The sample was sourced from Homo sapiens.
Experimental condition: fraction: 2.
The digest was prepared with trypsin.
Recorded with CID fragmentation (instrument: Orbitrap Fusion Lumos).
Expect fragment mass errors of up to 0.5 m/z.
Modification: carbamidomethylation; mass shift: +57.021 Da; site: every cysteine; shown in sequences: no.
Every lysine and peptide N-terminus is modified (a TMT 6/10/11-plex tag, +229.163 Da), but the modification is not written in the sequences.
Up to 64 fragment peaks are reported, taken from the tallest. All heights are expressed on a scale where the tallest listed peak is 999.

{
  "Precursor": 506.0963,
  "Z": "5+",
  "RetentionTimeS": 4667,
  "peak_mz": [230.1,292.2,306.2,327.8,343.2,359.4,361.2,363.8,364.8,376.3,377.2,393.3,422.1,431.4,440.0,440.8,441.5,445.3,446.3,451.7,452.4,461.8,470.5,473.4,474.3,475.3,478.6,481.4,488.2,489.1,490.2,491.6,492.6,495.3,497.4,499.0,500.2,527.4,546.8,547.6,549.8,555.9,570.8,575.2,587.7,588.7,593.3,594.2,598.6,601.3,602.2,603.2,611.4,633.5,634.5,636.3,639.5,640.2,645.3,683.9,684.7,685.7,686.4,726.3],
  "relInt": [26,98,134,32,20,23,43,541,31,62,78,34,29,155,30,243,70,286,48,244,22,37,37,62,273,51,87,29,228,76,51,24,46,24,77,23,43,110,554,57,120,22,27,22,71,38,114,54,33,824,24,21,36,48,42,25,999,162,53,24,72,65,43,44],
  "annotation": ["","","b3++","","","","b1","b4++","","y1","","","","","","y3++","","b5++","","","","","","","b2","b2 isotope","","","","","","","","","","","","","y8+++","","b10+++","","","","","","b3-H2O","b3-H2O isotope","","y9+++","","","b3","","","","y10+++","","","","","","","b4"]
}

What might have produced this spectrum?
* MLHDYIGDKDFKK 0.99

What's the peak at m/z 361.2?
m/z: 361.2 | Ion: b1 | Description: the first residue (M), charge 1+

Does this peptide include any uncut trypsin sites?
missed=2; after K9 and K12.

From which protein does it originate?
Puromycin-sensitive aminopeptidase-like protein (NPEPPSL1, A6NEC2), residues 447 to 459; it is shared, with other genes numbering 1.

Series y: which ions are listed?
y1, y3, y8, y9 and y10.